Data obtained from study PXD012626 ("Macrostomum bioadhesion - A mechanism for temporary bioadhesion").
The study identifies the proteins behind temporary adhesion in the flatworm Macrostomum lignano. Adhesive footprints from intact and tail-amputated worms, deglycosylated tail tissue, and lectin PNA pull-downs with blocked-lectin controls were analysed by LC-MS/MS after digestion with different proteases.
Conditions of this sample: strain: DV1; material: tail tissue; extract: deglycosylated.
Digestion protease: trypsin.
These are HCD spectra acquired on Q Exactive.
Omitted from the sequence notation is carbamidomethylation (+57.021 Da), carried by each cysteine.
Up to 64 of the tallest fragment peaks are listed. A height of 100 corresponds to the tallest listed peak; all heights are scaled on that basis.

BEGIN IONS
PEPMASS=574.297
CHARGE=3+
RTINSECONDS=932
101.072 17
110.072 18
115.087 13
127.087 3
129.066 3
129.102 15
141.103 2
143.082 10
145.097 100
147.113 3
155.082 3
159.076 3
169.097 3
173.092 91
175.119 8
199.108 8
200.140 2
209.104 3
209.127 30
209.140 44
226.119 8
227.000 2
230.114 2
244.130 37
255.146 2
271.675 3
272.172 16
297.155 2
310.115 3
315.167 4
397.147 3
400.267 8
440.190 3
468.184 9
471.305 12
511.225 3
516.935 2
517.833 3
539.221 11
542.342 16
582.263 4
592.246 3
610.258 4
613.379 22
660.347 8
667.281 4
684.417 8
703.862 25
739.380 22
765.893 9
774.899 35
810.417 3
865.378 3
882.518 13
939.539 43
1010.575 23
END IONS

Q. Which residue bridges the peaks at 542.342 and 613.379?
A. The residue mass of alanine (A) is 71.037, which matches the gap of 71.037.

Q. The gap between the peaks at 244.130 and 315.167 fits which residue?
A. They sit 71.037 apart, and that matches alanine (A) (residue mass 71.037).

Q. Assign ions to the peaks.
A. [(101.072, "int. AG-CO"), (110.072, "imm(H)"), (115.087, "int. AA-CO"), (129.066, "int. AG"), (143.082, "int. AA"), (145.097, "a2+"), (155.082, "b2-H2O+"), (159.076, "int. AS"), (173.092, "b2+"), (175.119, "y1+"), (199.108, "int. PT"), (200.140, "int. AK"), (209.104, "int. HA"), (226.119, "b3-H2O+"), (230.114, "int. AAS"), (244.130, "b3+"), (255.146, "y2-NH3+"), (271.675, "y5++"), (272.172, "y2+"), (297.155, "b4-H2O+"), (310.115, "int. GDH"), (315.167, "b4+"), (397.147, "int. SGDH"), (400.267, "y3+"), (471.305, "y4+"), (516.935, "y17+++"), (542.342, "y5+"), (613.379, "y6+"), (660.347, "y14++"), (684.417, "y7+"), (703.862, "y15++"), (739.380, "y16++"), (765.893, "y17-H2O++"), (774.899, "y17++"), (810.417, "y18++"), (882.518, "y9+"), (939.539, "y10+"), (1010.575, "y11+")]

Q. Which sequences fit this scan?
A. TAAASGDHAGPTAAAAKPR (confidence 99%)